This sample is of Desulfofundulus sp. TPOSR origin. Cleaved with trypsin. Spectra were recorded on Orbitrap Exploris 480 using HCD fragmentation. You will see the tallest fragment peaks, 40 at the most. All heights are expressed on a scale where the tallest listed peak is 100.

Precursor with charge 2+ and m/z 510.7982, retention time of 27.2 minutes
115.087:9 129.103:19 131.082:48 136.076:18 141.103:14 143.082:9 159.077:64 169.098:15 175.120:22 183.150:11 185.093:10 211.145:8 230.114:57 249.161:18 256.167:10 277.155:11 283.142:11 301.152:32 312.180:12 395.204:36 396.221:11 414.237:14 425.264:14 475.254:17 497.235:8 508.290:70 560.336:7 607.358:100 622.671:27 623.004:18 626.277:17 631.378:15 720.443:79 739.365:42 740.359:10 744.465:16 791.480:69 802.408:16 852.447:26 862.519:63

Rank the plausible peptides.
SAAALVLGYR (99%)

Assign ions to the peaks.
y1: 175.12
y3: 395.20
y4: 508.29
y5: 607.36
y6: 720.44
y7: 791.48
y8: 862.52
b2: 159.08
b3: 230.11
b4: 301.15
b5: 414.24
b4-H2O: 283.14
b5-H2O: 396.22
a2: 131.08
internal-AA-CO: 115.09
internal-AA: 143.08
internal-AAL: 256.17
imm Y: 136.08

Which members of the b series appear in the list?
b2, b3, b4 and b5.

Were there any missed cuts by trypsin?
No missed cleavages.

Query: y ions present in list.
y1, y3, y4, y5, y6, y7 and y8.

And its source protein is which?
Cobyrinate a,c-diamide synthase (cbiA, A0A1M6B9Z2, Desulfofundulus thermosubterraneus), residues 128 to 137.